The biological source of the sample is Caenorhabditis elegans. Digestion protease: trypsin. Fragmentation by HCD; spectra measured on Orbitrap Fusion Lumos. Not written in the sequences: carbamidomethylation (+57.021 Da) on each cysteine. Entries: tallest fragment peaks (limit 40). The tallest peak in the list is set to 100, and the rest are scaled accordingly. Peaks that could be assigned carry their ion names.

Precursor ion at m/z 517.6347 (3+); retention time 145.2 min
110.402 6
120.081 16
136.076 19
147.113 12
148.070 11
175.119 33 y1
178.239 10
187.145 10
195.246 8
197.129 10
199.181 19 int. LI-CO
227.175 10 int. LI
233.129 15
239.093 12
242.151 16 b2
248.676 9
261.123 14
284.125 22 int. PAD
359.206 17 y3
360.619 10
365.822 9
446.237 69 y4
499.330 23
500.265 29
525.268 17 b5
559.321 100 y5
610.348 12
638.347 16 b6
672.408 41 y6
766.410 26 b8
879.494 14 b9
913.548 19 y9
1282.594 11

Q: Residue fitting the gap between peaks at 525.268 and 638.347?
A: The step is 113.079; leucine or isoleucine (L/I) has residue mass 113.084 and matches it.

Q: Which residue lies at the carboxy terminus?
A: The residue is arginine (R).

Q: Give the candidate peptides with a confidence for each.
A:
#1 LQPADIGALILSPSR (confident)